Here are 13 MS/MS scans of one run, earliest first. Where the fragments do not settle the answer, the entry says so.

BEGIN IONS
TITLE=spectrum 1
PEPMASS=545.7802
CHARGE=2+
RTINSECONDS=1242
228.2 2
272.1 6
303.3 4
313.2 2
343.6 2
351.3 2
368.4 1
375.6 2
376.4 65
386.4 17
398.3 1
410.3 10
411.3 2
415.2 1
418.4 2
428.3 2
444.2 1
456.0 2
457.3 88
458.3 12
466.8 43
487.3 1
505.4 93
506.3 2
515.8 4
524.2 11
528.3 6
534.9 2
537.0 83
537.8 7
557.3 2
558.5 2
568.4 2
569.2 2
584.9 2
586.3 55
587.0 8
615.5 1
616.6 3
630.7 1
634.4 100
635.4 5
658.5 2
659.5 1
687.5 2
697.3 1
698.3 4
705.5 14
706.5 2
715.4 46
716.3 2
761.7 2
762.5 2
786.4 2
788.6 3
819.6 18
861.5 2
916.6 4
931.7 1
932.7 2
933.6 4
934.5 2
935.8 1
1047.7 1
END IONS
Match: (ac)-GAGASAEEK(tmt)
Certainty: 95%
Lower-ranked matches: none close
Precursor mass error: -4.3 ppm
Cleavages seen: 5 of 8
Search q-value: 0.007
Fragment matches: b3 at 228.2; y1 at 376.4; b5 at 386.4; b6 at 457.3; b6 iso1 at 458.3; y2 at 505.4; y2 iso1 at 506.3; precursor-H2O++ at 537.0; b7 at 586.3; y3 at 634.4; y3 iso1 at 635.4; y4-H2O at 687.5; b8-NH3 at 698.3; y4 at 705.5; y4 iso1 at 706.5; b8 at 715.4; b8 iso1 at 716.3

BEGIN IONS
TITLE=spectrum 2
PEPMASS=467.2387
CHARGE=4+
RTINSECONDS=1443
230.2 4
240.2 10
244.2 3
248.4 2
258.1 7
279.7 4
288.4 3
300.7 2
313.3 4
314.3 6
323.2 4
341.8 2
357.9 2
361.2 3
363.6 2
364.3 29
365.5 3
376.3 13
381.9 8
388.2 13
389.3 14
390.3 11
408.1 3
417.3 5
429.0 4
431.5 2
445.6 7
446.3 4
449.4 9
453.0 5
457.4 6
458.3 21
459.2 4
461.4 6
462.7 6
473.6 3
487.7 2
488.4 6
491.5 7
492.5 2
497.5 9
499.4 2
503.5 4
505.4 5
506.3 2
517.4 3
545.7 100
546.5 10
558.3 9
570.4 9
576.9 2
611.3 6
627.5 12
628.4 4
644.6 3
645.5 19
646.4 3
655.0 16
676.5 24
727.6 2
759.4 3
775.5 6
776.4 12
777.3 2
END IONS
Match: (tmt)-C(cam)PASMPHEVHDK(tmt)
Certainty: 99%
Lower-ranked matches: none close
Precursor mass error: -3.9 ppm
Cleavages seen: 7 of 11
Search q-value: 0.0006
Fragment matches: y4++ or y7+++ at 364.3; y1 at 376.3; y2 at 491.5; y2 iso1 at 492.5; y6++ at 497.5; y7++ at 545.7; b3 at 558.3; b8++ at 570.4; b4-H2O at 627.5; b4 at 645.5; b4 iso1 at 646.4; y9++ at 655.0; y4 at 727.6; b5 at 776.4; b5 iso1 at 777.3

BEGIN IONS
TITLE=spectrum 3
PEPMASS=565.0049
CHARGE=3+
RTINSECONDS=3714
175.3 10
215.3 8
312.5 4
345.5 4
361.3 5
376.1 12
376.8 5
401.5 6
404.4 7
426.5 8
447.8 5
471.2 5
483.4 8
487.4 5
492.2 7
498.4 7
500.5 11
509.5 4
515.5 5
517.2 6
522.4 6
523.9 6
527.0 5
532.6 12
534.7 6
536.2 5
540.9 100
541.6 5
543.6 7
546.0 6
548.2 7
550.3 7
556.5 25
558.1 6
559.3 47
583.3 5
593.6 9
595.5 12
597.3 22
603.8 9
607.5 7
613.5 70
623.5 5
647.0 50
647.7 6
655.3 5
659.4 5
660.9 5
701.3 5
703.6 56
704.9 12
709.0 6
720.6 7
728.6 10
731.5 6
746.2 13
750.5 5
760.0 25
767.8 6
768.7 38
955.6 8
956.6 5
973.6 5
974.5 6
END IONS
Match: (tmt)-TRHNNLDLVIIR
Certainty: 99%
Lower-ranked matches: none close
Precursor mass error: -4.1 ppm
Cleavages seen: 8 of 11
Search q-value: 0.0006
Fragment matches: y1 at 175.3; y3 at 401.5; b2 at 487.4; y4 at 500.5; b7++ at 540.9; precursor-H2O+++ at 559.3; b8++ at 597.3; y10++ at 603.8; y5 at 613.5; b9++ at 647.0; b10++ at 703.6; b4-H2O at 720.6; y6 at 728.6; b11++ at 760.0; y8 at 955.6; y8 iso1 at 956.6

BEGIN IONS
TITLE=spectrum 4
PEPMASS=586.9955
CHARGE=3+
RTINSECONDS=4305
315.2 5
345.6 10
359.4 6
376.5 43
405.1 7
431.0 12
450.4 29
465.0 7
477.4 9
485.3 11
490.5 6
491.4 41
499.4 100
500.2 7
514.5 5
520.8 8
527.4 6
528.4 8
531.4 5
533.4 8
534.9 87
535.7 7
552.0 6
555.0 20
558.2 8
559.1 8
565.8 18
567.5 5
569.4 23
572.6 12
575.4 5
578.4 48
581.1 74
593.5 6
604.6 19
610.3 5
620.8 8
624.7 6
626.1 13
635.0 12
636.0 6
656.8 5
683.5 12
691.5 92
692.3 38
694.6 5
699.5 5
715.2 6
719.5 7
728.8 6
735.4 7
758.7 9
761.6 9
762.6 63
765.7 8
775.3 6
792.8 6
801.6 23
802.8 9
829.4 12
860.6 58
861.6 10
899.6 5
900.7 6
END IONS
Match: (tmt)-NDLLDVVASIDLSR
Certainty: 55%
Lower-ranked matches: none close
Fragment matches: y8++ at 431.0; precursor-H2O+++ at 581.1; y8 at 860.6; y8 iso1 at 861.6; b6 at 899.6

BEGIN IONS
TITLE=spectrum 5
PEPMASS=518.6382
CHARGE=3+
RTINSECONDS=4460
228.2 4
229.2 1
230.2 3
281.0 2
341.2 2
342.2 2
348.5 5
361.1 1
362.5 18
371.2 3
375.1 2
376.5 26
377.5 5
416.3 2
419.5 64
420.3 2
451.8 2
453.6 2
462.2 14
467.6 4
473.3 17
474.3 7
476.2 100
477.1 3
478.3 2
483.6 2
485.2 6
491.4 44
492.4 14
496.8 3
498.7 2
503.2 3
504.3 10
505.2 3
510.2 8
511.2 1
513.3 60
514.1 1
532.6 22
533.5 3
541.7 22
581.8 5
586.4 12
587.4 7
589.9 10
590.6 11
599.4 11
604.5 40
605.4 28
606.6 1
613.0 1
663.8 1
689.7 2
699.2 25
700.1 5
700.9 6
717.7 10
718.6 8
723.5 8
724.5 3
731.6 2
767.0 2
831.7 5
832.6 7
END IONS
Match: no peptide assigned

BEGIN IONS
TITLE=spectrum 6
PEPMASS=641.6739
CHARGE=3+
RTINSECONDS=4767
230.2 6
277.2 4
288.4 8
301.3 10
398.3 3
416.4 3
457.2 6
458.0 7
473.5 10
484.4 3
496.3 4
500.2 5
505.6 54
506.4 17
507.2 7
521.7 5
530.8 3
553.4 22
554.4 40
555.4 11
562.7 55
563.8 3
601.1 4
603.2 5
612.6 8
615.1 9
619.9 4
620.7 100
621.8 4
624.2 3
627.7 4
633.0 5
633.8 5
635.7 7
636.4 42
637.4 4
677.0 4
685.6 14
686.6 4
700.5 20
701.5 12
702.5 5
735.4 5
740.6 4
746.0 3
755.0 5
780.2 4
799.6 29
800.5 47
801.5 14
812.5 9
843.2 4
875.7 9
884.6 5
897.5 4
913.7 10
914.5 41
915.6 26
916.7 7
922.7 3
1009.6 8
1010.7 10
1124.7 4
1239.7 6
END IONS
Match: (tmt)-APGVMDNPLVM(ox)HQLR
Certainty: 99%
Lower-ranked matches: none close
Precursor mass error: -3.7 ppm
Cleavages seen: 10 of 14
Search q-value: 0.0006
Fragment matches: y4++ at 277.2; y2 at 288.4; b1 at 301.3; y3 at 416.4; y8++ at 505.6; y4 at 553.4; b4 at 554.4; b4 iso1 at 555.4; y9++ at 562.7; b10++ at 612.6; y10++ at 619.9; y11++ or b5 at 685.6; y5 at 700.5; y5 iso1 at 701.5; y6 at 799.6; b6 at 800.5; b6 iso1 at 801.5; b7-NH3 at 897.5; b7 at 914.5; b7 iso1 at 915.6; y8 at 1009.6; b9 at 1124.7

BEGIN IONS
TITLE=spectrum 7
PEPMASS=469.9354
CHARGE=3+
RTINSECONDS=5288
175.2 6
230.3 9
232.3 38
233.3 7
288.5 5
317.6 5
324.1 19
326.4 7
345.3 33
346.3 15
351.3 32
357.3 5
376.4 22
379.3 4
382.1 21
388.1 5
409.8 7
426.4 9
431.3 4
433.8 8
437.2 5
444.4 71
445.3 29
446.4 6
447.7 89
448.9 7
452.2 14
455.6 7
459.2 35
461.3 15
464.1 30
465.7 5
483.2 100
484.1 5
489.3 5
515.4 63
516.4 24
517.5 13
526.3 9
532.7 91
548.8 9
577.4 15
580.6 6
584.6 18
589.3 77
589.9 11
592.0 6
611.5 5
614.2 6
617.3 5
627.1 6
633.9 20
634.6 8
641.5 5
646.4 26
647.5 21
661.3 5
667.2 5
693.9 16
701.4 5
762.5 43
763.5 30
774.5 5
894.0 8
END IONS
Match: (tmt)-IYAGQMAVLGR
Certainty: 99%
Lower-ranked matches: none close
Precursor mass error: -4.5 ppm
Cleavages seen: 9 of 10
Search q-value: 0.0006
Fragment matches: y1 at 175.2; y2 at 232.3; y6++ at 324.1; y3 at 345.3; b5++ at 382.1; y4-H2O at 426.4; y4 at 444.4; y4 iso1 at 445.3; b6++ at 447.7; y9++ at 452.2; precursor-H2O+++ at 464.1; b7++ at 483.2; y5 at 515.4; y5 iso1 at 516.4; b8++ at 532.7; b3 at 577.4; b9++ at 589.3; y6 at 646.4; b5 at 762.5; y7 at 774.5

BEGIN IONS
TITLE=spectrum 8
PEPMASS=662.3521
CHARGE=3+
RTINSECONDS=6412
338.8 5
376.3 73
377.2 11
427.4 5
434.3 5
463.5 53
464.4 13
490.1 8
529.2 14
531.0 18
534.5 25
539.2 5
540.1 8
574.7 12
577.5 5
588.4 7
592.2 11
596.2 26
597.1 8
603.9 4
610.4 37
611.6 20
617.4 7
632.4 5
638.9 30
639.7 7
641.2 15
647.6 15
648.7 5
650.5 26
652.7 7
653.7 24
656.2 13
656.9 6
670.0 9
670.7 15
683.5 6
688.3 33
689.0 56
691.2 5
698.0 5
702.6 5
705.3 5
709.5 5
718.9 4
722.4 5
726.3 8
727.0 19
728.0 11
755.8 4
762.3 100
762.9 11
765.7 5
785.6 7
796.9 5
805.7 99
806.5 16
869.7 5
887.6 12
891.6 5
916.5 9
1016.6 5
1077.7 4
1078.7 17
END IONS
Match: (tmt)-LSM(ox)PIEC(cam)AEVFSK(tmt)
Certainty: 99%
Lower-ranked matches: none close
Precursor mass error: -3.5 ppm
Cleavages seen: 7 of 12
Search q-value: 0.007
Fragment matches: y1 at 376.3; y1 iso1 at 377.2; y2 at 463.5; y2 iso1 at 464.4; b8++ at 574.7; b3 at 577.5; y3 at 610.4; b9++ at 638.9; y9-H2O++ at 647.6; b10++ at 688.3; y4 at 709.5; b11++ at 762.3; b12++ at 805.7; b6 at 916.5

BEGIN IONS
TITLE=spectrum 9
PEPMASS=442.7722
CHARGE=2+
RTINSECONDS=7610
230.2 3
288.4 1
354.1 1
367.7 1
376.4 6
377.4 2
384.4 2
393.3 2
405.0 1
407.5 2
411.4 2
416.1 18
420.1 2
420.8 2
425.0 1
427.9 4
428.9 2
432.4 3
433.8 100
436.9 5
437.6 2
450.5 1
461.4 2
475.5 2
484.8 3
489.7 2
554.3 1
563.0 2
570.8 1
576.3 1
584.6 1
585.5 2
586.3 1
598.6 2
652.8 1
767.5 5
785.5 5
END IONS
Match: no confident match

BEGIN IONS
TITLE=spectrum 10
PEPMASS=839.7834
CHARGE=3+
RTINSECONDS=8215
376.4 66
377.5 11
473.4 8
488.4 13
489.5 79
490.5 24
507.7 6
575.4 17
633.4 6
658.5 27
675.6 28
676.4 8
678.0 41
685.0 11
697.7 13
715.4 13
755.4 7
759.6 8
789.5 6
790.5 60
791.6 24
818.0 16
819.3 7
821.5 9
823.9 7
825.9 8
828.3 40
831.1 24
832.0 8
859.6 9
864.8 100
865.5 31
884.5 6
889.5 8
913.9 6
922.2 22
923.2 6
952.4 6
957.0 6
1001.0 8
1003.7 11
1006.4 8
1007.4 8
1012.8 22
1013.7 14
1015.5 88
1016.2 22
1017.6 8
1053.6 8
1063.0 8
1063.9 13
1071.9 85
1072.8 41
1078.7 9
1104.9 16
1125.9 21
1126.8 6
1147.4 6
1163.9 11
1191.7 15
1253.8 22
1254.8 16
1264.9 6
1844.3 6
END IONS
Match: (tmt)-VITDPEQLQTC(cam)NVDWLK(tmt)
Certainty: 99%
Lower-ranked matches: none close
Precursor mass error: -2.7 ppm
Cleavages seen: 12 of 16
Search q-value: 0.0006
Fragment matches: y1 at 376.4; y1 iso1 at 377.5; y2 at 489.5; y2 iso1 at 490.5; b4 at 658.5; y3 at 675.6; b10++ at 678.0; y4 at 790.5; y4 iso1 at 791.6; b13++ at 864.8; b6 at 884.5; y5 at 889.5; b14++ at 922.2; y6 at 1003.7; b15-H2O++ at 1006.4; b7 at 1012.8; b7 iso1 at 1013.7; b15++ at 1015.5; b16++ at 1071.9; b8 at 1125.9; b8 iso1 at 1126.8; y7 at 1163.9; b9 at 1253.8; b9 iso1 at 1254.8; y8 at 1264.9

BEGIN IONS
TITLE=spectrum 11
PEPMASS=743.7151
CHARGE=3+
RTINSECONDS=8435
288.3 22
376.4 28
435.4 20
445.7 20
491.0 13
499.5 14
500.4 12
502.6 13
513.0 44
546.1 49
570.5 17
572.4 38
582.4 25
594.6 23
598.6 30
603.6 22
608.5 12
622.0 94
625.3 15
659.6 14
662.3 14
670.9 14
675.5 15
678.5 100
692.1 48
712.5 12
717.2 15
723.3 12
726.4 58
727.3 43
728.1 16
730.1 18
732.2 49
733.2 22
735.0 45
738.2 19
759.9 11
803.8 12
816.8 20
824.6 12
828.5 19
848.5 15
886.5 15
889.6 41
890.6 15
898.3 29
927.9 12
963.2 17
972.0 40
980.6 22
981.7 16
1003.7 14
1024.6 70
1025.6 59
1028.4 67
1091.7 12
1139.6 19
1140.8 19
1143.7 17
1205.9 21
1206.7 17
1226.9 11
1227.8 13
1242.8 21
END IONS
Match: (tmt)-VGLVQYNSDPTDEFFLR
Certainty: 99%
Lower-ranked matches: none close
Precursor mass error: -3.7 ppm
Cleavages seen: 11 of 16
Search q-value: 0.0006
Fragment matches: y2 at 288.3; y3 at 435.4; b3 at 499.5; y8++ at 513.0; b8++ at 546.1; y9++ or a4 at 570.5; y4 at 582.4; b4 at 598.6; b9++ at 603.6; y11++ at 670.9; b12++ at 759.9; y13++ at 816.8; b13++ at 824.6; b6 at 889.6; b6 iso1 at 890.6; b14++ at 898.3; b15++ at 972.0; b7 at 1003.7; y8 at 1024.6; b16++ at 1028.4; y9 at 1139.6

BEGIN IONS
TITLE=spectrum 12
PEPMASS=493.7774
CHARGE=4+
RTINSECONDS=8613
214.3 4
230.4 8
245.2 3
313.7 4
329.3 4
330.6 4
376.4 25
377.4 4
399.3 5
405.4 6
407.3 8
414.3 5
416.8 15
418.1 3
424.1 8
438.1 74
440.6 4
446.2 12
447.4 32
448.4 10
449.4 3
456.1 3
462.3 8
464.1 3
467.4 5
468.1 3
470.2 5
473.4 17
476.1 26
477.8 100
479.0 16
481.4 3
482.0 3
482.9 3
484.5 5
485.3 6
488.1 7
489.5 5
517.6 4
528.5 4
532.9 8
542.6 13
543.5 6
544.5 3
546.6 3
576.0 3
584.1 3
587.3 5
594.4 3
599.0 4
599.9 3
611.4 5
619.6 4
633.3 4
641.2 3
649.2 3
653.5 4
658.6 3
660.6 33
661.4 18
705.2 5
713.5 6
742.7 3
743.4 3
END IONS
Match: unknown

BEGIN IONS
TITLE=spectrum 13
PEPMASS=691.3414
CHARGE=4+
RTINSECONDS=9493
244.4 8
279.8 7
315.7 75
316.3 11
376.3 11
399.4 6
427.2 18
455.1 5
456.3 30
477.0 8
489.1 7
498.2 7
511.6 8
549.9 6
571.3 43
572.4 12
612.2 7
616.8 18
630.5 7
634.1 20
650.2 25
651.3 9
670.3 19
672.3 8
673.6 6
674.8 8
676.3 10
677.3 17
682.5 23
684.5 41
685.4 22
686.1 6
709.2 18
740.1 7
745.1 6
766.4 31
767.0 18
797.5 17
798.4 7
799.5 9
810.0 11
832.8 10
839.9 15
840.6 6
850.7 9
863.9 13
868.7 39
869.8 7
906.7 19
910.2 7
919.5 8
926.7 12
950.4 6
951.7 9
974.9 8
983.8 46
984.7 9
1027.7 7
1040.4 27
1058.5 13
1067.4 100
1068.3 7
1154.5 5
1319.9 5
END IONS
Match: (tmt)-REDPTFQALEDFGTELIDSGHR
Certainty: 99%
Lower-ranked matches: none close
Precursor mass error: -5.3 ppm
Cleavages seen: 10 of 21
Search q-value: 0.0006
Fragment matches: b3++ at 315.7; y7++ at 399.4; y4 at 456.3; b2-NH3 at 498.2; y5 at 571.3; y5 iso1 at 572.4; b3 at 630.5; y6 at 684.5; y6 iso1 at 685.4; b10++ at 709.2; b11++ at 766.4; y7 at 797.5; y7 iso1 at 798.4; b12++ at 839.9; b13++ at 868.7; b14-H2O++ at 910.2; y8 at 926.7; b15++ at 983.8; y9 at 1027.7; b16++ at 1040.4; y19++ at 1067.4

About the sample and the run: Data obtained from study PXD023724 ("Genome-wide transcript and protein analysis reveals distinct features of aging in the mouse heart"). Organism of origin: Mus musculus. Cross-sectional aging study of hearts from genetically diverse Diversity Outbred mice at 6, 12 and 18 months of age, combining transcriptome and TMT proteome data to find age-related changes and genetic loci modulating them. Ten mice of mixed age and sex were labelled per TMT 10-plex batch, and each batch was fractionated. Whole hearts lysed in SDS buffer, reduced/alkylated, methanol/chloroform precipitated, Lys-C/trypsin digested, TMT 10-plex labelled, basic reversed-phase fractionated into 24 fractions, LC-MS/MS on Orbitrap Fusion. Recorded for this sample: strain: Diversity Outbred; material: heart; mixed in run: 10 mice of ages 6, 12 and 18 months, both sexes. The protein sample was treated with trypsin for digestion. The fragmentation method was CID, and the measurements were made on Orbitrap Fusion. Expect fragment mass errors of up to 0.5 m/z.